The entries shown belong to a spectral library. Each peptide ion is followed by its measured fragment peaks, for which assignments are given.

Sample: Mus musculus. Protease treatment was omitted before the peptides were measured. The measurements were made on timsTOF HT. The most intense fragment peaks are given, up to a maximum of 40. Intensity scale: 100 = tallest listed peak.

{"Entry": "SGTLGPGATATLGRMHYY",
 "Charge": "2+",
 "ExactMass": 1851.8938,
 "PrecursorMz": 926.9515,
 "peaks": [[228.103, 18], [303.127, 20], [331.198, 22], [341.181, 45, "b4-H2O"], [380.188, 31], [380.200, 22], [388.218, 32, "a5"], [398.200, 16, "b5-H2O"], [416.210, 16, "b5"], [417.218, 26], [513.263, 18, "b6"], [552.279, 17, "b7-H2O"], [613.246, 20, "y4"], [613.257, 15], [623.315, 24, "b8-H2O"], [629.317, 16], [641.317, 22], [641.330, 27, "b8"], [683.369, 16], [719.352, 80, "y13 2+"], [720.376, 14], [740.894, 18], [741.869, 15], [745.881, 17, "b16-H2O 2+"], [747.863, 67, "y14 2+"], [748.863, 90], [754.880, 32, "b16 2+"], [755.387, 100], [804.399, 30], [804.408, 19, "y15 2+"], [804.907, 34, "y15 2+ 13C"], [822.392, 17], [826.360, 74, "y6"], [827.411, 17, "b17-H2O 2+"], [836.418, 56, "b17 2+"], [837.413, 63], [917.948, 27, "precursor-H2O 2+"], [918.453, 63, "precursor-NH3 2+"], [994.088, 15], [1177.276, 21]]}
ID confidence: 0.99

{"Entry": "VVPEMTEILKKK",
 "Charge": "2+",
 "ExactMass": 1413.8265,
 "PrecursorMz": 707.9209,
 "peaks": [[199.141, 2, "b2"], [227.101, 2, "int. PE"], [275.208, 3, "y2"], [403.305, 3, "y3"], [516.383, 3, "y4"], [522.617, 5], [533.824, 4], [535.805, 4], [565.796, 3], [569.350, 2], [588.241, 4], [599.841, 3, "y10-H2O 2+"], [600.348, 7, "y10-NH3 2+"], [601.314, 8], [608.853, 100, "y10 2+"], [609.376, 3], [629.469, 3, "y5"], [636.831, 9], [658.383, 5, "y11 2+"], [672.631, 3], [686.368, 3], [686.870, 4], [701.307, 2], [701.319, 2, "int. PEMTEI"], [734.896, 10], [766.216, 2], [770.385, 3], [821.945, 2], [846.963, 2], [860.957, 2], [870.973, 3], [896.170, 6], [896.495, 3], [896.505, 2], [964.165, 5], [964.506, 2], [990.605, 3, "y8"], [993.895, 2], [1119.650, 2, "y9"], [1216.689, 5, "y10"]]}
ID confidence: 0.99

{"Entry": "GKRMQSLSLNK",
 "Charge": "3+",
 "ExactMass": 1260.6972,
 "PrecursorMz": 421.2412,
 "peaks": [[226.122, 8], [261.152, 13, "y2"], [296.208, 7], [305.173, 9], [313.164, 7], [315.165, 8, "int. SLN"], [327.162, 8], [330.683, 13], [335.674, 7, "b6-H2O 2+"], [336.668, 9], [342.222, 9, "b3"], [374.243, 7, "y3"], [378.711, 12], [387.224, 51], [392.216, 8, "b7-H2O 2+"], [401.223, 10, "b7 2+"], [415.237, 9, "precursor-H2O 3+"], [430.743, 20], [431.251, 10], [435.733, 11, "b8-H2O 2+"], [436.228, 22, "b8-NH3 2+"], [444.244, 9, "y4-NH3"], [444.740, 13, "b8 2+"], [453.259, 12], [461.274, 100, "y4"], [478.776, 10], [483.755, 8], [487.284, 9], [538.796, 11, "y9 2+"], [573.334, 8], [574.357, 19, "y5"], [601.324, 12, "b5"], [660.361, 20, "a6"], [661.387, 21, "y6"], [670.346, 19, "b6-H2O"], [688.356, 23, "b6"], [788.449, 8], [801.439, 10, "b7"], [871.465, 9], [889.472, 7]]}
ID confidence: 0.99